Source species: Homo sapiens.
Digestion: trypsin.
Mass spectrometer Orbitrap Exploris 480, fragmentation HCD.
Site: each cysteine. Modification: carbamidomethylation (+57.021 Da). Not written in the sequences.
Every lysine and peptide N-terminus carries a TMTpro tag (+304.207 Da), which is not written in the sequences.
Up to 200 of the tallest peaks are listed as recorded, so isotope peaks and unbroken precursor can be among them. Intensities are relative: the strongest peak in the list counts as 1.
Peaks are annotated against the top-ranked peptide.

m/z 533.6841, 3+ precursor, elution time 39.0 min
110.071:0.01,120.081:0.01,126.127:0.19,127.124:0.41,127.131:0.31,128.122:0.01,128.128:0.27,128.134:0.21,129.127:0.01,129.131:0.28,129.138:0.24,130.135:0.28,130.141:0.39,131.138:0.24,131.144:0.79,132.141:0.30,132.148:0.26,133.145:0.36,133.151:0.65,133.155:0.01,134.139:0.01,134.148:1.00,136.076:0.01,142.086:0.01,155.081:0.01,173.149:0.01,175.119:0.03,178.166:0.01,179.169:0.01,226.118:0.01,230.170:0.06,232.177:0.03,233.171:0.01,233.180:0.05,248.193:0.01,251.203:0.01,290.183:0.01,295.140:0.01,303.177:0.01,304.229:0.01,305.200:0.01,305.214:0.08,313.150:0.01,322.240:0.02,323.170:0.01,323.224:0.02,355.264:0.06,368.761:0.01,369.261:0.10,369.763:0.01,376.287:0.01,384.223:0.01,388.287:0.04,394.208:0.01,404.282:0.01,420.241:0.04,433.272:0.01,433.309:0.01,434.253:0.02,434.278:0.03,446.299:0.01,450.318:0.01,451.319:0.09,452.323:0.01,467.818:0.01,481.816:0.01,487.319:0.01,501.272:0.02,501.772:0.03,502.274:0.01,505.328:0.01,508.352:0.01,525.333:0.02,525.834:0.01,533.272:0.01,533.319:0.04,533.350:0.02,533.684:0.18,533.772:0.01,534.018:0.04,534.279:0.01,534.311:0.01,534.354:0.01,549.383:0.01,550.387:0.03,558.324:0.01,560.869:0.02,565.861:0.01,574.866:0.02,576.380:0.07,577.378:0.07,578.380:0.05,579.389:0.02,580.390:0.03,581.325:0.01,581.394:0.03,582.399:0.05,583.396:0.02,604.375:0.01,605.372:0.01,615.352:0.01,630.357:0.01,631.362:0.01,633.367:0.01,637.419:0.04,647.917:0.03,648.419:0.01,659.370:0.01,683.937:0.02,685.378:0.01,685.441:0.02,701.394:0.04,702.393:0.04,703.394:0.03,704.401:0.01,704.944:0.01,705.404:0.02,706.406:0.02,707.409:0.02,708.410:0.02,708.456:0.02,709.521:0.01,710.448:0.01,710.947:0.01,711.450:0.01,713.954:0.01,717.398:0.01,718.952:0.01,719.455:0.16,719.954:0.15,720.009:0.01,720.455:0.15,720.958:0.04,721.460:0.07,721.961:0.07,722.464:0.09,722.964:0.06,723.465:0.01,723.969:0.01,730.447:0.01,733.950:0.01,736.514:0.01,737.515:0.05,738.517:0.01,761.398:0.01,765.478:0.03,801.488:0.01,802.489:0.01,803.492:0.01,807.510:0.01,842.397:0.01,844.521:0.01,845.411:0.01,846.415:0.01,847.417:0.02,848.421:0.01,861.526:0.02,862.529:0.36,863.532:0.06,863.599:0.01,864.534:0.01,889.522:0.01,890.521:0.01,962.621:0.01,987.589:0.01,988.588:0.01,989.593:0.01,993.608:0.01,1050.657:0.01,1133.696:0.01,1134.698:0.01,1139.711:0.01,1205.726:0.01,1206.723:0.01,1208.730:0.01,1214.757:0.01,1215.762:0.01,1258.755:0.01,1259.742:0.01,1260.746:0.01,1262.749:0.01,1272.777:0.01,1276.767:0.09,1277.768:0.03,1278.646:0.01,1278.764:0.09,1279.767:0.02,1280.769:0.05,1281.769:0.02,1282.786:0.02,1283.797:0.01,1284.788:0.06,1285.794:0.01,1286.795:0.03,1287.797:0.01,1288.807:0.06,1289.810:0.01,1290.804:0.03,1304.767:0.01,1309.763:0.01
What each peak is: 451.319 is y1 +K, 550.387 is y2 +V, 637.419 is y3 +S, 708.456 is y4 +A, 765.478 is y5 +G, 862.529 is y6 +P, 737.515 is b1 +K, 369.261 is b1^2, 446.299 is b3^2 +PG, 962.621 is b4 +A, 481.816 is b4^2, 525.333 is b5^2 +S, 574.866 is b6^2 +V, 433.309 is y1-H2O, 844.521 is y6-H2O, 565.861 is b6-H2O^2, 709.521 is a1, 863.599 is a3, 533.684 is parent^3, 226.118 is internal PGA, 313.150 is internal PGAS, 305.214 is tag ion, 126.127 is reporter ion, 127.124 is reporter ion, 127.131 is reporter ion, 128.122 is reporter ion, 128.128 is reporter ion, 128.134 is reporter ion, 129.127 is reporter ion, 129.131 is reporter ion, 129.138 is reporter ion, 130.135 is reporter ion, 130.141 is reporter ion, 131.138 is reporter ion, 131.144 is reporter ion, 132.141 is reporter ion, 132.148 is reporter ion, 133.145 is reporter ion, 133.151 is reporter ion, 133.155 is reporter ion, 134.139 is reporter ion, 134.148 is reporter ion, 369.763 is b1^2 13C, 452.323 is y1 13C, 525.834 is b5^2 13C, 534.018 is parent^3 13C, 534.354 is parent^3 13C2, 738.517 is b1 13C, 863.532 is y6 13C, 864.534 is y6 13C2
Shortlist:
  KPGASVK (99%)
PTMs: only the fixed ones
Precursor mass error: -2.0 ppm
Explained intensity: 70%
Cleavages seen: 6 of 6
Order not shown by the fragments: none